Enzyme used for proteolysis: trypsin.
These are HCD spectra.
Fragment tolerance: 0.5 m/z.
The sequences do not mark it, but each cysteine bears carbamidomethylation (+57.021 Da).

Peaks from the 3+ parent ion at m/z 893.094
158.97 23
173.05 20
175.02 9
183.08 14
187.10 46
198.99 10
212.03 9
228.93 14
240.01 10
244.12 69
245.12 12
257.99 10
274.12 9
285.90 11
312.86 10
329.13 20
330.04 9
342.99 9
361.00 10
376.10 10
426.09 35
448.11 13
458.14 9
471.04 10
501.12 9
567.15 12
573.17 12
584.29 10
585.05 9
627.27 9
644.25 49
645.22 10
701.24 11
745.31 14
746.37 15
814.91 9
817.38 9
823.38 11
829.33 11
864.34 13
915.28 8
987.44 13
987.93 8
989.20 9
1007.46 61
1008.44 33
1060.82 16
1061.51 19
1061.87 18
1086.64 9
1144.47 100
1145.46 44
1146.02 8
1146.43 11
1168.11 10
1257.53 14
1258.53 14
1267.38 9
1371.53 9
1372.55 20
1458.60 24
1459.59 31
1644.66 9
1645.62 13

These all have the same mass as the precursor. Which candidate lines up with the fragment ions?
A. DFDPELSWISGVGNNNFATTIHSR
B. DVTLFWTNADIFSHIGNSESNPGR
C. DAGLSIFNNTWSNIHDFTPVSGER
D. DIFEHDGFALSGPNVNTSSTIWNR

C fits best. b and y ions matched: 1 for A, 7 for B, 18 for C and 9 for D.

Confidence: 0.99
Marked peaks:
m/z 175.02: y_1
m/z 361.00: y_3
m/z 448.11: y_4
m/z 274.12: y_5^2
m/z 644.25: y_6
m/z 745.31: y_7
m/z 1007.46: y_9
m/z 1144.47: y_10
m/z 1257.53: y_11
m/z 1371.53: y_12
m/z 458.14: y_12^3
m/z 1458.60: y_13
m/z 1644.66: y_14
m/z 823.38: y_14^2
m/z 987.44: y_17^2
m/z 1060.82: y_18^2
m/z 187.10: b_2
m/z 244.12: b_3
m/z 627.27: y_6-NH3
m/z 864.34: y_15-H2O^2
m/z 426.09: b_5-H2O
m/z 915.28: b_9-NH3
m/z 329.13: a_4
m/z 645.22: y_6 isotope
m/z 1008.44: y_9 isotope
m/z 1145.46: y_10 isotope
m/z 1258.53: y_11 isotope